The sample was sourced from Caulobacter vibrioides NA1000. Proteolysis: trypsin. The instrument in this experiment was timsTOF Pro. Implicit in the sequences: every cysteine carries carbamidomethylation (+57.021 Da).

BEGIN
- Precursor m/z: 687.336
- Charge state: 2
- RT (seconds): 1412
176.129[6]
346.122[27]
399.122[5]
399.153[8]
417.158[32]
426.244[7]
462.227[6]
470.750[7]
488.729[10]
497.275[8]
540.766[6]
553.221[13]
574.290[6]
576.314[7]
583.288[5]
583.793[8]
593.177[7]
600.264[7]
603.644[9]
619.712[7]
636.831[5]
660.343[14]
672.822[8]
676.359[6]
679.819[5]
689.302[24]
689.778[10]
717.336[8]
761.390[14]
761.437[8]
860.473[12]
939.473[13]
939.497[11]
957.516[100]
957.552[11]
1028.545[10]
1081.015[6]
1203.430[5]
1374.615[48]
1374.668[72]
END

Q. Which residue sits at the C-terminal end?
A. That is arginine (R).

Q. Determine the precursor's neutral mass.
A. 1372.657 Da, from (m/z − 1.00728) × 2.

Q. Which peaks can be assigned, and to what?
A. 957.516 y9 | 417.158 b4 | 346.122 b3 | 660.343 y6 | 761.390 y7 | 860.473 y8 | 939.497 y9-18 | 1028.545 y10 | 399.153 b4-18 | 497.275 y5 | 426.244 y4 | 470.750 y9-17(2+)

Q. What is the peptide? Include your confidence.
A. TDQ[+0.9840]APVTYAGPPR
Probability correct: 0.90

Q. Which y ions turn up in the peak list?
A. y4, y5, y6, y7, y8, y9 and y10.

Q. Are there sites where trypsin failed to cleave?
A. Missed sites: 0.

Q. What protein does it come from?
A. Tryptophan--tRNA ligase (trpS, Q9AC05), residues 2 to 14.